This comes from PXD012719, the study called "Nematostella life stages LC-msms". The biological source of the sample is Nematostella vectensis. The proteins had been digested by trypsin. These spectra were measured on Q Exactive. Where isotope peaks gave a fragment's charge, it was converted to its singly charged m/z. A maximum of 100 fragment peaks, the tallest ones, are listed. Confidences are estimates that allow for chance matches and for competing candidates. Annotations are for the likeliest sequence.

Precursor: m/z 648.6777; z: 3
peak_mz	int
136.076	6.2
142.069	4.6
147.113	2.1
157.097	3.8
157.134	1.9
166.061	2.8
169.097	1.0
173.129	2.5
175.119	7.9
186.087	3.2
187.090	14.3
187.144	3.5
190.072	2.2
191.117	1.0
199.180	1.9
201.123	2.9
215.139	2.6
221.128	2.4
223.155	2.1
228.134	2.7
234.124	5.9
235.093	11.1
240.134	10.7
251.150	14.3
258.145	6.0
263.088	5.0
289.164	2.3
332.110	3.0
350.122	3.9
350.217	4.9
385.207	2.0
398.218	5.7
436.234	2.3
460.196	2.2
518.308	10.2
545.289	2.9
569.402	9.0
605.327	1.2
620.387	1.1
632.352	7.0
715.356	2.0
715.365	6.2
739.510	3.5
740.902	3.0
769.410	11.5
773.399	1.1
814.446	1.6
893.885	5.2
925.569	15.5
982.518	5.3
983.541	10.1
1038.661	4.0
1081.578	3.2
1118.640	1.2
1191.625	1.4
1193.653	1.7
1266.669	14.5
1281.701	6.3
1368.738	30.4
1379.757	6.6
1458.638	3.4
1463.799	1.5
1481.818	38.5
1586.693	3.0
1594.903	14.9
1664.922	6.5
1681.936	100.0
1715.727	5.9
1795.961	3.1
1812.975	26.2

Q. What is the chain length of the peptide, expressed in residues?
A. Peptide length = 16 residues.

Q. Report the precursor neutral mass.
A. 1943.011 Da, from (m/z − 1.00728) × 3.

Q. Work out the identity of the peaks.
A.
| m/z | ion |
|---|---|
| 175.119 | y1 |
| 620.387 | y5 |
| 1118.640 | y9 |
| 1281.701 | y10 |
| 1368.738 | y11 |
| 1481.818 | y12 |
| 1594.903 | y13 |
| 1681.936 | y14 |
| 1812.975 | y15 |
| 263.088 | b2 |
| 350.122 | b3 |
| 632.352 | y10-H2O²⁺ |
| 1463.799 | y12-H2O |
| 1664.922 | y14-NH3 |
| 1795.961 | y15-NH3 |
| 332.110 | b3-H2O |
| 235.093 | a2 |
| 173.129 | int(SL-CO) |
| 201.123 | int(SL) |
| 136.076 | imm(Y) |

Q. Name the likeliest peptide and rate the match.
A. MMSLLSYVNREFGKLR
Confidence in the match: 99%

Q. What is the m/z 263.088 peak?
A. m/z 263.088 is due to b2, that is, the first 2 residues (MM), charge 1+.

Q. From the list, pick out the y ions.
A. y1, y5, y9, y10, y11, y12, y13, y14 and y15.

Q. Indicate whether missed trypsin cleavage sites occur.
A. It contains 2, located after R10 and K14.